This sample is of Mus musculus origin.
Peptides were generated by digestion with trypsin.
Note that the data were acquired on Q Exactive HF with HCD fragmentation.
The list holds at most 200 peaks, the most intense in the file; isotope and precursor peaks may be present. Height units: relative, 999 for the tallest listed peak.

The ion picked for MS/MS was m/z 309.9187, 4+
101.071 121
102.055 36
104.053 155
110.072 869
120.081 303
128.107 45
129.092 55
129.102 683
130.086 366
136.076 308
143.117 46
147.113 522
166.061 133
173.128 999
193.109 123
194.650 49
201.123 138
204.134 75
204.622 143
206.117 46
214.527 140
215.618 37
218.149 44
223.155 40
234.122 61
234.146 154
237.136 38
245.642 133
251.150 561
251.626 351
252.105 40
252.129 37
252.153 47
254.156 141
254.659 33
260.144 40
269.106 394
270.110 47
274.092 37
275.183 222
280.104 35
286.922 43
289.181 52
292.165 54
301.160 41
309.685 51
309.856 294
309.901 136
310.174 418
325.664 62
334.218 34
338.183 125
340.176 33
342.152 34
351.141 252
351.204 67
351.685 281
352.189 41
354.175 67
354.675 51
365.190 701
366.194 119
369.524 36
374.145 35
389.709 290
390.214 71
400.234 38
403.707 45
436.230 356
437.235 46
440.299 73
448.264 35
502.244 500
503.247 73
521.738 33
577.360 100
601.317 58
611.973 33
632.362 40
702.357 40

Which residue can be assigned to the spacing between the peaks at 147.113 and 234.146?
With a residue mass of 87.032, serine (S) matches the gap of 87.033.

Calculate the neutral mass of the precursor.
In daltons, 1235.646, from (m/z − 1.00728) × 4.

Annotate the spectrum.
  147.113 y1 +K
  234.146 y2 +S
  502.244 y4 +HM
  251.626 y4++
  601.317 y5 +V
  301.160 y5++
  702.357 y6 +T
  351.685 y6++
  251.150 b2 +IH
  365.190 b3 +N
  436.230 b4 +A
  129.102 y1-H2O
  130.086 y1-NH3
  223.155 a2
  173.128 int. VT-CO
  201.123 int. VT
  237.136 int. VH
  269.106 int. HM
  338.183 int. TVH
  104.053 imm M
  110.072 imm H
  252.129 y4++ isotope
  270.110 int. HM isotope
  352.189 y6++ isotope
  366.194 b3 isotope
  437.235 b4 isotope
  503.247 y4 isotope

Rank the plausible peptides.
IHNAVTVHMSK - high

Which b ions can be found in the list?
b2, b3 and b4.

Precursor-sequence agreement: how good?
We calculate m/z 309.9184, so the error is +1.0 ppm.

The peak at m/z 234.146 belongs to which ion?
m/z 234.146: y2, the last 2 residues (SK), charge 1+.